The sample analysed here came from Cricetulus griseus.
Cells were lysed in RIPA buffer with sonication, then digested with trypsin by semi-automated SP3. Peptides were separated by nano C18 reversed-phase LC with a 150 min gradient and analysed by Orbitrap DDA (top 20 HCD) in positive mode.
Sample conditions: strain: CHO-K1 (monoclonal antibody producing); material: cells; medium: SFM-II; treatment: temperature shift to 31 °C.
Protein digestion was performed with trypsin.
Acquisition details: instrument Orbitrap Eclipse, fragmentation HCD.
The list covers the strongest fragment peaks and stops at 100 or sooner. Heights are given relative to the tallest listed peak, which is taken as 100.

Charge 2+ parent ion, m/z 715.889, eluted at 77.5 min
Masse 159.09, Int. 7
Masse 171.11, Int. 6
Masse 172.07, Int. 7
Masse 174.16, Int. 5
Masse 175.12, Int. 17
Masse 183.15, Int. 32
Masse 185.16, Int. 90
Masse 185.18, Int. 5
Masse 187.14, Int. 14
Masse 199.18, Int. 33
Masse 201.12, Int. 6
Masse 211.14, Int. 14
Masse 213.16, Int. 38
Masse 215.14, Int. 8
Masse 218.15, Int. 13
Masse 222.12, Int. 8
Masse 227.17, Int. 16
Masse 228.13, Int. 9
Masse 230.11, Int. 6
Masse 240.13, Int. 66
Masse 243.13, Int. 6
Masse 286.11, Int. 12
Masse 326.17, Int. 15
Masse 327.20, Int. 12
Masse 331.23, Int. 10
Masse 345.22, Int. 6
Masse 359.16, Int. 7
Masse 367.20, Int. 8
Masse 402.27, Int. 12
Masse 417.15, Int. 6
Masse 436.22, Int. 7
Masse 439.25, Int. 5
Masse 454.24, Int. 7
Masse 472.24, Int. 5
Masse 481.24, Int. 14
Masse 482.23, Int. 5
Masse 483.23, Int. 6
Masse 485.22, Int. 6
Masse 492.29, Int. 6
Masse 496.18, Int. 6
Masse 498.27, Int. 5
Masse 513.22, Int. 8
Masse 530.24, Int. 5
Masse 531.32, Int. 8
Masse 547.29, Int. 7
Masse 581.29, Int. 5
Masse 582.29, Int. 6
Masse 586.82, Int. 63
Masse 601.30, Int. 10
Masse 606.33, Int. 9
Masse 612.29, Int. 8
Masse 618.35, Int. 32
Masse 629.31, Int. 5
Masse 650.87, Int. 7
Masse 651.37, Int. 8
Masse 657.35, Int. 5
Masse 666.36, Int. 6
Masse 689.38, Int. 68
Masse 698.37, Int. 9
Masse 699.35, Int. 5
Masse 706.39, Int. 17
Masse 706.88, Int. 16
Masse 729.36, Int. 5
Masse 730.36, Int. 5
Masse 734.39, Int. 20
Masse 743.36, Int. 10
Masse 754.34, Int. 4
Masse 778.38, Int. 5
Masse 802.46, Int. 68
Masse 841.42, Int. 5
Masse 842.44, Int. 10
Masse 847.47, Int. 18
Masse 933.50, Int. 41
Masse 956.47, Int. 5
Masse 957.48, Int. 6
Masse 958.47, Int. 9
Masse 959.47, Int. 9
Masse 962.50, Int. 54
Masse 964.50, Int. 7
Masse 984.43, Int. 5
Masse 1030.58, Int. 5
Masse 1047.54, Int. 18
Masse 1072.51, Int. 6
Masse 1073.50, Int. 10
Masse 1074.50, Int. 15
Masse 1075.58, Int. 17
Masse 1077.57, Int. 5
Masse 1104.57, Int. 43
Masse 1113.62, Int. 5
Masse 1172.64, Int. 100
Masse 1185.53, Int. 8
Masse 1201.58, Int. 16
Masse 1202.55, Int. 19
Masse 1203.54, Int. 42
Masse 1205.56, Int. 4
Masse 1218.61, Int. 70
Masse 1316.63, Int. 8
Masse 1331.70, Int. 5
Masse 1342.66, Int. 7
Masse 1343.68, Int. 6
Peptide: VLNGNMLASEALAK
Confidence: 0.99
Chemical formula: C61H107N17O20S | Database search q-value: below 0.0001 | Stretches of unproven order: A13-K14
Labelled peaks: {"218.15": "y2", "331.23": "y3", "402.27": "y4", "531.32": "y5", "618.35": "y6", "689.38": "y7", "802.46": "y8", "933.50": "y9", "1047.54": "y10", "1104.57": "y11", "1218.61": "y12", "1331.70": "y13", "213.16": "b2", "327.20": "b3", "498.27": "b5", "629.31": "b6", "201.12": "y2-NH3", "1201.58": "y12-NH3", "601.30": "y12-NH3^2", "657.35": "y13-H2O^2", "367.20": "b4-NH3", "481.24": "b5-NH3", "612.29": "b6-NH3", "185.16": "a2", "706.88": "precursor-H2O^2", "286.11": "int. NGN", "359.16": "int. ASEA", "417.15": "int. NGNM"}
Another precursor seems to contribute: EKPIDLQNFGLR, 2+, precursor 715.39. Ions: y1 175.12, y3 345.22, y4 492.29, y5 606.33, y6 734.39, y7 847.47, y8 962.50, y9 1075.58, y10 1172.64